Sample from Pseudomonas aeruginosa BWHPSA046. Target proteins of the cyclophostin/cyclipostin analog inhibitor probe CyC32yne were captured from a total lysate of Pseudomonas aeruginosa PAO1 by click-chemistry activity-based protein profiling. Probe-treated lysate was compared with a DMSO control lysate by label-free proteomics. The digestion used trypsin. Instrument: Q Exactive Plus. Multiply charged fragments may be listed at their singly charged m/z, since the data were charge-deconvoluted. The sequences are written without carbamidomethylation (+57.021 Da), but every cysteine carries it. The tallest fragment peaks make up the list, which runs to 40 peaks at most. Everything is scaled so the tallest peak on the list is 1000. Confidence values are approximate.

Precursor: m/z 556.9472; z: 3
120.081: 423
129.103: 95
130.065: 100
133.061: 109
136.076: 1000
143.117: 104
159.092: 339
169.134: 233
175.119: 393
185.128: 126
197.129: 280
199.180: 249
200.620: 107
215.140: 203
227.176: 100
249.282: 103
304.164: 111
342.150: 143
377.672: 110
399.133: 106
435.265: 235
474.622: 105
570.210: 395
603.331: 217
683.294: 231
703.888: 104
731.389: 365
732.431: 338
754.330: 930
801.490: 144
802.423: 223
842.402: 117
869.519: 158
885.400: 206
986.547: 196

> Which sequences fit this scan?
{"HCSNALALAQWLER": 0.99}

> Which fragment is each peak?
159.092 -> W immonium, 175.119 -> y1, 185.128 -> internal AL, 304.164 -> y2, 342.150 -> b6++, 377.672 -> b7++, 570.210 -> b5, 603.331 -> y4, 683.294 -> b6, 731.389 -> y5, 754.330 -> b7, 802.423 -> y6, 986.547 -> y8

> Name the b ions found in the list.
b5, b6 and b7.

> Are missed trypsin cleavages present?
None present.